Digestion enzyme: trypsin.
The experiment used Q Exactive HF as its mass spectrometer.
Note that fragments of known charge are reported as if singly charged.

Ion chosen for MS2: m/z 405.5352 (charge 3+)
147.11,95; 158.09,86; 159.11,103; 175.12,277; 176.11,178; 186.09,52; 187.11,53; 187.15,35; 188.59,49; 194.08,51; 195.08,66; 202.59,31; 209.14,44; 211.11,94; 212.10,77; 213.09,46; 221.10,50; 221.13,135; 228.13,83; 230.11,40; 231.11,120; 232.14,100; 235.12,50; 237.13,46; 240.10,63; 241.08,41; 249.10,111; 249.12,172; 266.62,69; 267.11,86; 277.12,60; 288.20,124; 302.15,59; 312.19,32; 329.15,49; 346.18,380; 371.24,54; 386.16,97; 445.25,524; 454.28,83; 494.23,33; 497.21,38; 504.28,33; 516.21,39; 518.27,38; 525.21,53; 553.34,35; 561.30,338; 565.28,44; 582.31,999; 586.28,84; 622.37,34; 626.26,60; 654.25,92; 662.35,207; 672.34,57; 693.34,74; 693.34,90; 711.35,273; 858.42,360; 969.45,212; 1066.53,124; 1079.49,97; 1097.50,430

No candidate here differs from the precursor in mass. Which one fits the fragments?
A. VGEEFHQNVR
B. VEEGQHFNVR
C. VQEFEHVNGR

(C)
b and y ions matched to peaks: 1 for A, 1 for B and 9 for C.

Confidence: firm
Peaks accounted for: 158.09 y1-NH3, 175.12 y1, 209.14 internal-HV-CO, 211.11 b2-NH3, 228.13 b2, 232.14 y2, 237.13 internal-HV, 249.10 internal-EH-H2O, 249.12 internal-EF-CO, 267.11 internal-EH, 277.12 internal-EF, 329.15 y3-NH3, 346.18 y3, 445.25 y4, 494.23 y8++, 565.28 y5-NH3, 582.31 y5, 693.34 y6-H2O, 711.35 y6, 858.42 y7, 969.45 y8-H2O